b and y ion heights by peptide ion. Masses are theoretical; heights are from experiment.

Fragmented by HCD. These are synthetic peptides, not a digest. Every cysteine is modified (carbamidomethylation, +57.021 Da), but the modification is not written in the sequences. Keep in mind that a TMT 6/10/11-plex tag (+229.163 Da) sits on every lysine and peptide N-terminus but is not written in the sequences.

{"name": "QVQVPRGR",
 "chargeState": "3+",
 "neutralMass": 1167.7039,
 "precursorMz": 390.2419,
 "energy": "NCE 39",
 "mass_to_charge": [175.119, 232.140, 243.151, 292.685, 356.714, 358.229, 406.248, 457.297, 485.294, 584.363, 585.356, 684.424, 712.421, 811.490],
 "rel_int": [74, 22, 12, 11, 7, 96, 30, 100, 25, 9, 59, 7, 8, 7],
 "annotation": ["y(1)", "y(2)", "y(4)^2+", "y(5)^2+", "y(6)^2+", "b(1)", "y(7)^2+", "b(2)", "y(4)", "y(5)", "b(3)", "b(4)", "y(6)", "y(7)"]}

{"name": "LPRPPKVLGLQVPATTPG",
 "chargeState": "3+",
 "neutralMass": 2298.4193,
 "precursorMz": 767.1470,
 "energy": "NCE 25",
 "mass_to_charge": [173.092, 274.140, 343.254, 543.277, 755.464, 765.518, 829.548, 879.082, 963.127, 979.093, 1013.651, 1064.175],
 "rel_int": [83, 19, 2, 24, 26, 2, 19, 100, 24, 3, 36, 100],
 "annotation": ["y(2)", "y(3)", "b(1)", "y(6)", "y(13)^2+", "b(10)^2+", "b(11)^2+", "b(12)^2+", "b(14)^2+", "y(17)^2+", "b(15)^2+", "b(16)^2+"]}

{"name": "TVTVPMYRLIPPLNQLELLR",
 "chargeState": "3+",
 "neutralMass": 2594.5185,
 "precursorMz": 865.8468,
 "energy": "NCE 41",
 "mass_to_charge": [175.119, 288.203, 331.218, 401.287, 430.286, 530.330, 531.334, 589.334, 596.856, 630.402, 645.876, 702.418, 856.013, 858.496, 885.515, 913.034, 977.063, 1021.559, 1033.103, 1095.652, 1098.127, 1192.705, 1305.789],
 "rel_int": [85, 10, 35, 30, 32, 9, 80, 45, 22, 100, 25, 77, 21, 27, 19, 22, 15, 11, 9, 14, 10, 89, 10],
 "annotation": ["y(1)", "y(2)", "b(1)", "y(3)", "b(2)", "y(4)", "b(3)", "b(8)^2+", "y(10)^2+", "b(4)", "b(9)^2+", "b(10)^2+", "b(13)^2+", "b(6)", "y(7)", "b(14)^2+", "b(15)^2+", "b(7)", "y(17)^2+", "y(9)", "b(17)^2+", "y(10)", "y(11)"]}

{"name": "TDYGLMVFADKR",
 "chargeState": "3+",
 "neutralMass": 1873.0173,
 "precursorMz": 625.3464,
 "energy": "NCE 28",
 "mass_to_charge": [175.119, 266.692, 324.206, 331.218, 359.724, 433.258, 446.245, 482.793, 532.377, 548.313, 609.308, 633.366, 647.404, 666.330, 714.897, 718.441, 772.411, 779.414, 850.460, 865.509, 910.454, 964.578, 1009.523, 1095.618, 1156.591, 1227.628, 1265.724, 1342.655],
 "rel_int": [8, 100, 3, 3, 1, 3, 16, 2, 8, 3, 2, 3, 2, 8, 25, 3, 6, 19, 9, 7, 19, 3, 10, 3, 3, 1, 1, 25],
 "annotation": ["y(1)", "y(2)^2+", "y(3)^2+", "b(1)", "y(4)^2+", "y(5)^2+", "b(2)", "y(6)^2+", "y(2)", "y(7)^2+", "b(3)", "y(9)^2+", "y(3)", "b(4)", "y(10)^2+", "y(4)", "y(11)^2+", "b(5)", "b(11)^2+", "y(5)", "b(6)", "y(6)", "b(7)", "y(7)", "b(8)", "b(9)", "y(9)", "b(10)"]}

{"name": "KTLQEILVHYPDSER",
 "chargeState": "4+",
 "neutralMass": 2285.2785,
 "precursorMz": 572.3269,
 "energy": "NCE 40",
 "mass_to_charge": [175.119, 294.218, 302.140, 304.162, 344.742, 391.194, 401.284, 452.201, 465.313, 506.221, 529.834, 586.376, 603.273, 642.918, 692.452, 766.337, 801.560, 903.396, 929.618, 1002.464, 1058.661, 1115.548, 1171.745, 1284.829, 1383.898],
 "rel_int": [15, 1, 5, 1, 2, 29, 8, 2, 17, 7, 100, 77, 54, 57, 10, 17, 1, 9, 1, 3, 5, 1, 3, 3, 1],
 "annotation": ["y(1)", "b(1)^2+", "y(5)^2+", "y(2)", "b(2)^2+", "y(3)", "b(3)^2+", "y(7)^2+", "b(4)^2+", "y(4)", "b(5)^2+", "b(6)^2+", "y(5)", "b(7)^2+", "b(8)^2+", "y(6)", "b(3)", "y(7)", "b(4)", "y(8)", "b(5)", "y(9)", "b(6)", "b(7)", "b(8)"]}